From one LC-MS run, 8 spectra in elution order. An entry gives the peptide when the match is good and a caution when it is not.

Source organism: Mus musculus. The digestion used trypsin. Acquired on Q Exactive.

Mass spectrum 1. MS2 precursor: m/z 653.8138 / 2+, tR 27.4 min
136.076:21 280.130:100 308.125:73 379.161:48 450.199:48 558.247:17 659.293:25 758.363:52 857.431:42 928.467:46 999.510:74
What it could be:
1. (cam)-SYAAVVTNC(cam)HK [70%]
Observed mass: 1305.613 Da
Fragment matches:
- 136.076: immonium Y
- 280.130: a2
- 308.125: b2
- 379.161: b3
- 450.199: b4
- 558.247: y4
- 659.293: y5
- 758.363: y6
- 857.431: y7
- 928.467: y8
- 999.510: y9

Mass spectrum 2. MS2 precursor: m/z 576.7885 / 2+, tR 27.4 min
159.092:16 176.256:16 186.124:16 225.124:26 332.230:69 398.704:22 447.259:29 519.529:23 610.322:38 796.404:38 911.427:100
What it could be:
1. IQDWYDK(cam)K [65%]
2. IQDWYDKK(cam) [10%]
Too few site-determining ions to place the modification firmly.
Observed mass: 1151.562 Da
Fragment matches, taking the likeliest candidate:
- 159.092: immonium W
- 225.124: b2-NH3
- 332.230: y2
- 398.704: y5++
- 447.259: y3
- 610.322: y4
- 796.404: y5
- 911.427: y6

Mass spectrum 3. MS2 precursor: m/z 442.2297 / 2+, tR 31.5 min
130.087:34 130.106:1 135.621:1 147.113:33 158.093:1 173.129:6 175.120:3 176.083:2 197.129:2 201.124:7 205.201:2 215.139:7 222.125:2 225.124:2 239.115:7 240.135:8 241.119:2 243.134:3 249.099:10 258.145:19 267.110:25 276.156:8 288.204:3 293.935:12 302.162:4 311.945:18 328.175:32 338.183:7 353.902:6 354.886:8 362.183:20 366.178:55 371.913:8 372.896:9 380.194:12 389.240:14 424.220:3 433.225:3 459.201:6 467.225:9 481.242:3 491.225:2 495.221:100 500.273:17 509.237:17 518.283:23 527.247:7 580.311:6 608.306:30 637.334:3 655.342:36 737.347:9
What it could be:
1. (fo)-SIHELEK [85%]
Mods: formylation on the N-terminus
Precursor mass error: +0.2 ppm
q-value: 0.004
Observed mass: 882.445 Da
Fragment matches:
- 130.087: y1-NH3
- 147.113: y1
- 201.124: a2
- 215.139: internal-EL-CO
- 225.124: internal-EL-H2O
- 239.115: internal-HE-CO
- 243.134: internal-EL
- 249.099: internal-HE-H2O
- 258.145: y2-H2O
- 267.110: internal-HE
- 276.156: y2
- 328.175: y5++
- 338.183: a3
- 362.183: internal-IHE-H2O
- 366.178: b3
- 380.194: internal-IHE
- 389.240: y3
- 433.225: precursor-H2O++
- 467.225: a4
- 495.221: b4
- 500.273: y4-H2O
- 509.237: internal-HELE
- 518.283: y4
- 580.311: a5
- 608.306: b5
- 637.334: y5-H2O
- 655.342: y5
- 737.347: b6

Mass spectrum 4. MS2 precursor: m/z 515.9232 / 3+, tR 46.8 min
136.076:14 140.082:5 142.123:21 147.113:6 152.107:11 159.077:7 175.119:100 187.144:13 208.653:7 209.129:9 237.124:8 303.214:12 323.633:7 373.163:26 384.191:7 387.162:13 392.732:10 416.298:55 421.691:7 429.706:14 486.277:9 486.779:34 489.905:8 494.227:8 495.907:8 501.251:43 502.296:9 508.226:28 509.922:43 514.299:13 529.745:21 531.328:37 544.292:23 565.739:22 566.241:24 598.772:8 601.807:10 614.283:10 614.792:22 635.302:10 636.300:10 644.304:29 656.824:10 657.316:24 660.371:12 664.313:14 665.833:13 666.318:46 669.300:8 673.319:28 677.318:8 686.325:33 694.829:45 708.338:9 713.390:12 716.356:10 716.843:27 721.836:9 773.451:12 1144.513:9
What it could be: none found
Observed mass: 1544.748 Da

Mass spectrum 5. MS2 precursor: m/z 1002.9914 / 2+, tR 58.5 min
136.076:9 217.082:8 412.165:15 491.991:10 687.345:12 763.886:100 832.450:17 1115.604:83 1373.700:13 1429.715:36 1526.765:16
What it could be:
1. VYDTPGPC(cam)PSVSVK(fo)EVSR [35%]
Observed mass: 2003.968 Da
Fragment matches:
- 136.076: immonium Y
- 217.082: internal-DT
- 412.165: internal-PGPC(cam)
- 763.886: y14++
- 832.450: y7
- 1115.604: y10
- 1429.715: y13
- 1526.765: y14

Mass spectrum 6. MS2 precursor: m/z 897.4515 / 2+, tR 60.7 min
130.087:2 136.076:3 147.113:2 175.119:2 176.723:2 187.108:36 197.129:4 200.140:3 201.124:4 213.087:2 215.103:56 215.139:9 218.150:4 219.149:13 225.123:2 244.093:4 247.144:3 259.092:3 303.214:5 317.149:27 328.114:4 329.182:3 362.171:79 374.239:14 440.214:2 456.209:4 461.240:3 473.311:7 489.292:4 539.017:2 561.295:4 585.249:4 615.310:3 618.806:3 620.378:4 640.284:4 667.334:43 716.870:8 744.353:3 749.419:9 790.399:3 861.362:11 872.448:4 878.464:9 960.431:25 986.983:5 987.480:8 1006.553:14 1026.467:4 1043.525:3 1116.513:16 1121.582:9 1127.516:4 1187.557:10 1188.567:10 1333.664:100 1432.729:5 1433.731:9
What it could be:
1. DVFVPDDKEEFVK(fo)AK [90%]
Mods: formylation on K13
Precursor mass error: +0.1 ppm
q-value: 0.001
Protein match: Myosin-7 (Myh7, Q91Z83)
Observed mass: 1792.888 Da
Fragment matches:
- 130.087: y1-NH3
- 147.113: y1
- 187.108: a2
- 197.129: internal-VP
- 200.140: y2-H2O
- 201.124: y2-NH3
- 213.087: internal-PD
- 215.103: b2
- 218.150: y2
- 219.149: internal-VF-CO
- 247.144: internal-VF
- 259.092: internal-EE
- 328.114: internal-PDD
- 362.171: b3
- 374.239: y3
- 456.209: internal-PDDK
- 461.240: b4
- 473.311: y4
- 561.295: y9++
- 585.249: internal-PDDKE
- 618.806: y10++
- 620.378: y5
- 667.334: y11++
- 716.870: y12++
- 749.419: y6
- 790.399: y13++
- 878.464: y7
- 1006.553: y8
- 1121.582: y9
- 1333.664: y11
- 1432.729: y12

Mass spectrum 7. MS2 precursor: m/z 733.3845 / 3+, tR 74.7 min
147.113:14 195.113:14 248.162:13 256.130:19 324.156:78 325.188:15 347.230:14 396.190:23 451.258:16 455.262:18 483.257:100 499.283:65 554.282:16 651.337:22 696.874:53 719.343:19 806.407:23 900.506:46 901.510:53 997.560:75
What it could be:
1. (cam)-TPLNPPEPPSNPPEVLDVTK [35%]
Observed mass: 2197.132 Da
Fragment matches:
- 147.113: y1
- 195.113: internal-PP
- 248.162: y2
- 256.130: b2
- 324.156: internal-PPE
- 325.188: internal-PLN
- 347.230: y3
- 396.190: internal-PPSN
- 455.262: a4
- 483.257: b4
- 499.283: y9++
- 554.282: internal-PEVLD
- 651.337: internal-PPEVLD
- 696.874: y13++
- 806.407: b7
- 900.506: y8
- 901.510: y8 isotope
- 997.560: y9

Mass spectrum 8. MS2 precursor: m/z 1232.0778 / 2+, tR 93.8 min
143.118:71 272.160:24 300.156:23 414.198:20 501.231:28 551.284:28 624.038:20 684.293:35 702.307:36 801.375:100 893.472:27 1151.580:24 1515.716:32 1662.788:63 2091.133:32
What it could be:
1. (cam)-IEGGSSNVFSMFEQTQIQEFK [40%]
Observed mass: 2462.141 Da
Fragment matches:
- 143.118: a1
- 272.160: a2
- 300.156: b2
- 414.198: b4
- 501.231: b5
- 551.284: y4
- 684.293: b7-H2O
- 702.307: b7
- 801.375: b8
- 893.472: y7
- 1515.716: y12
- 1662.788: y13